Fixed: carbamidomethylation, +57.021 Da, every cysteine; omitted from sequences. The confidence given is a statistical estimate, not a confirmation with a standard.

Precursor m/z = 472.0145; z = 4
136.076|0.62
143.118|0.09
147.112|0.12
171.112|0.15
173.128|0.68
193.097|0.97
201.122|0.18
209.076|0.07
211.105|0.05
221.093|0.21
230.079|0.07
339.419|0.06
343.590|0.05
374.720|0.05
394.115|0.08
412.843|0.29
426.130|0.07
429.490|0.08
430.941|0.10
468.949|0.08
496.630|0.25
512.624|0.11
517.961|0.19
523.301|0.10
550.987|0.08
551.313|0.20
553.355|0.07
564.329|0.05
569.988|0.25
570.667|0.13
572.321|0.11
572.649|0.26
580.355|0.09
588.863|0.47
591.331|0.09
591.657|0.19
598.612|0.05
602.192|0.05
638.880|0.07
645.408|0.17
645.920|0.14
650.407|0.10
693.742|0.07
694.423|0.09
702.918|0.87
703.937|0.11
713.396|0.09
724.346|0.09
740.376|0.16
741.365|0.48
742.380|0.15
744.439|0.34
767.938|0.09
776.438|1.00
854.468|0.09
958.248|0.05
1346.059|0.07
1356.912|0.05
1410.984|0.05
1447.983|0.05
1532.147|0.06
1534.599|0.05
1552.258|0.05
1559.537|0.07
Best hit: LGYM(ox)DLASRLVTRVFK
Chance of being right: 99%
Elemental formula: C85H141N23O23S; Calculated mass: 1884.0291 Da; Error: -0.1 ppm; Intensity explained: 42%; Cleavages seen: 9 of 15; Source protein: Leucyl-cystinyl aminopeptidase (LNPEP, Q9UIQ6); Species: Homo sapiens; Neutral mass: 1884.029 Da; Order taken from the database: S8-V11, T12-F15
Peak assignments: y13^2 at 776.44; y12^2 at 702.92; Imm-Y at 136.08; y10^2 at 588.86; y13-CH4SO^2 at 744.44; y13^3 at 517.96; y11^2 at 645.41; b2 at 171.11; y1 at 147.11; y14^3 at 572.32; y5 at 650.41; y10-NH3^2 at 580.36; y13-NH3^2 at 767.94; a2 at 143.12; y15^3 at 591.33; y12^3 at 468.95; y14^4 at 429.49; internal-YM(ox)D at 426.13; y9^2 at 553.36

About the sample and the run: This sample is of Homo sapiens origin. Enzyme used for proteolysis: trypsin. Fragmented by HCD.